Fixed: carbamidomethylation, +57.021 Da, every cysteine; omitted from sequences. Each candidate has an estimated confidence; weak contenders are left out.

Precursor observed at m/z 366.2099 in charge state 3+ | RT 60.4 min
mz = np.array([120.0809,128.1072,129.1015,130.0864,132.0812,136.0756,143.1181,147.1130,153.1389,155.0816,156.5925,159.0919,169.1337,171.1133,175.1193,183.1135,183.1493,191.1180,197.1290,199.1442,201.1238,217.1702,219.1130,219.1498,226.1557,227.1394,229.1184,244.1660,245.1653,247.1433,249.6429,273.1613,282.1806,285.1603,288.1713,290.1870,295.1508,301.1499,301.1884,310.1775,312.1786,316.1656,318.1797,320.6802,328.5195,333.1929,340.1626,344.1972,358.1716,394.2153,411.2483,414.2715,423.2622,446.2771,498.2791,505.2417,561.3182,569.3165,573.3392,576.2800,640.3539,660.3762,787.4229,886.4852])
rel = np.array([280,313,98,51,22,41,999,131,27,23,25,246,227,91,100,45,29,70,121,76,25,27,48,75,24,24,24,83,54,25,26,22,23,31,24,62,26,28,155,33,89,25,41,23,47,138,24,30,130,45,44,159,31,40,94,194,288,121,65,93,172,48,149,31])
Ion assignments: y1 +R (175.1193) | y2 +H (312.1786) | y2++ (156.5925) | y3 +V (411.2483) | y4 +S (498.2791) | y4++ (249.6429) | y5 +A (569.3165) | y5++ (285.1603) | y6 +A (640.3539) | y6++ (320.6802) | y7 +F (787.4229) | y7++ (394.2153) | y8 +V (886.4852) | y9+++ +P (328.5195) | y2-NH3 (295.1508) | a2 (183.1493) | internal-VFA (318.1797) | internal-PVF (344.1972) | imm(F) (120.0809)
Top hit: LPVFAASVHR, probability 0.90
Modifications: none
Monoisotopic mass: 1095.6189 Da
Precursor error: -10.1 ppm
Matched intensity: 23%
Bond coverage: 9 of 9
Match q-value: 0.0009
Protein's organism: Bombyx mori
Order not shown by the fragments: none

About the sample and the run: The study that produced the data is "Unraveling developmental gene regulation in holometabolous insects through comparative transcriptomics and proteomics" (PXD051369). In terms of species, the sample is from Bombyx mori. Peptides were produced with trypsin as the protease. Acquisition details: instrument Orbitrap Exploris 480, fragmentation HCD.